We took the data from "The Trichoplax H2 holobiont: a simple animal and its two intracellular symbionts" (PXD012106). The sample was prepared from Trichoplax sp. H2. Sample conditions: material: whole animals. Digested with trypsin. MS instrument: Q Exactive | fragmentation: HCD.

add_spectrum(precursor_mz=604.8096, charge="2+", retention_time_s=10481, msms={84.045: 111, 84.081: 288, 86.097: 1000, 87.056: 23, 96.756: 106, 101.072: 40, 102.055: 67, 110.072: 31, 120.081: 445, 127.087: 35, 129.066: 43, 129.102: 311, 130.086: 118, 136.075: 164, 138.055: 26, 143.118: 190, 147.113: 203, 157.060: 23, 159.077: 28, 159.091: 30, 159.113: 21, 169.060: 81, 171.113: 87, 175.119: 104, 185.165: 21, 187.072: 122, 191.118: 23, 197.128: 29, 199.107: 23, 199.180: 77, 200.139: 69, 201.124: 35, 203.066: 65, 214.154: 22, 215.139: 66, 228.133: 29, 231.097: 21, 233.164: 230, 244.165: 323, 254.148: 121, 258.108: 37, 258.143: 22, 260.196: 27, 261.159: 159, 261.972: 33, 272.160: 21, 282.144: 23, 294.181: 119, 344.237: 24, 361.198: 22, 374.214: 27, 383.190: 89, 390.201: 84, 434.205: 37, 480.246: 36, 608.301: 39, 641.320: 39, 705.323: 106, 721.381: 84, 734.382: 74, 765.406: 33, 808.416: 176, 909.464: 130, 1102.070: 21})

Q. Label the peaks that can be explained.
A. imm. E-H2O = 84.045, imm. K-NH3 = 84.081, imm. L/I = 86.097, imm. Q = 101.072, a1 = 102.055, imm. F = 120.081, y1-H2O = 129.102, y1-NH3 = 130.086, int. GI-CO = 143.118, y1 = 147.113, a2 = 159.077, b2-H2O = 169.060, int. GI = 171.113, b2 = 187.072, int. IT-H2O = 197.128, int. SL = 201.124, int. IT = 215.139, a3 = 272.160, b3-H2O = 282.144, y2 = 294.181, y6^2 = 361.198, b4-H2O = 383.190, y4 = 480.246, y5 = 608.301, y6 = 721.381, y7 = 808.416, y8 = 909.464

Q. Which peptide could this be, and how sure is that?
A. EGITSLQADFK (confident, 99%)

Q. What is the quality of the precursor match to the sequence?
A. theoretical_mz=604.8115; error=-3.2 ppm.

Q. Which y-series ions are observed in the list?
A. y1, y2, y4, y5, y6, y7 and y8.